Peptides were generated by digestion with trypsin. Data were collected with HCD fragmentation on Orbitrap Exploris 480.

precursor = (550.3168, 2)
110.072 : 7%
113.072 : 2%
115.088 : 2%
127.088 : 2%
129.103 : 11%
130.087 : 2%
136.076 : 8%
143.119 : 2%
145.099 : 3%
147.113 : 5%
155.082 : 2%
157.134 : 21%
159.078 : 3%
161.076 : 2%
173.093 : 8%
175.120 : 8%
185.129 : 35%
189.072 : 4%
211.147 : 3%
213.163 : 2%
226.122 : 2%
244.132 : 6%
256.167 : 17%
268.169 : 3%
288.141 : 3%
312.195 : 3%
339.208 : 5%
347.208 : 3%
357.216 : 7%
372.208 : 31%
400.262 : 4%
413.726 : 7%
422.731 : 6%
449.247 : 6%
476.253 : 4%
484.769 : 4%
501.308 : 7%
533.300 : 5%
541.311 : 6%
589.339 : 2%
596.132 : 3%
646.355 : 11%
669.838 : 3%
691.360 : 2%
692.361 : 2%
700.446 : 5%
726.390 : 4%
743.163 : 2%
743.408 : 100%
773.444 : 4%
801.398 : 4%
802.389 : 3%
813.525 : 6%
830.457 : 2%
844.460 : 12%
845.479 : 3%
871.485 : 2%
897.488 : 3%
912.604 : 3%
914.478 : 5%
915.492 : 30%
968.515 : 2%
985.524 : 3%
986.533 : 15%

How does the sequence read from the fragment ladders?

Charge 2+ and m/z 550.3168 put the neutral mass of the precursor at 1098.619 Da.

y-ion ladder, read starting at the C-terminus, from H2O plus a proton (19.018):
y1 175.120: +156.102 = R
y3 347.208: +172.088 = a gap consistent with A + T
y4 476.253: +129.045 = E
y5 589.339: +113.086 = L/I
y6 646.355: +57.016 = G
y7 743.408: +97.053 = P
y8 844.460: +101.052 = T
y9 915.492: +71.032 = A
y10 986.533: +71.041 = A
The last y ion falls 113.09 short of MH+, which corresponds to L/I

The b series is read from the N-terminus and starts from a proton (1.007):
b2 185.129: +184.122 = a gap consistent with A + L/I
b3 256.167: +71.038 = A
b4 357.216: +101.049 = T

These steps get as far as LAATPGLE[172.088 Da]R, leaving the gaps open. I and L are not distinguished.

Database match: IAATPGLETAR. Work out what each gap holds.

The gap of 172.088 is TA, calculated 172.085.
Calculated mass 1098.603 Da; observed 1098.619 Da.

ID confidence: very likely, 90%
Assignments: internal PG-CO at 127.088, internal AT-CO at 145.099, internal PG at 155.082, a2 at 157.134, internal AT at 173.093, y1 at 175.120, b2 at 185.129, internal AAT at 244.132, b3 at 256.167, internal PGL at 268.169, b4-H2O at 339.208, y3 at 347.208, b4 at 357.216, y7(2+) at 372.208, y8-H2O(2+) at 413.726, y8(2+) at 422.731, y9-H2O(2+) at 449.247, y4 at 476.253, y10-H2O(2+) at 484.769, prec-H2O(2+) at 541.311, y5 at 589.339, y6 at 646.355, y7-NH3 at 726.390, y7 at 743.408, y8 at 844.460, y9-H2O at 897.488, y9 at 915.492, y10-H2O at 968.515, y10 at 986.533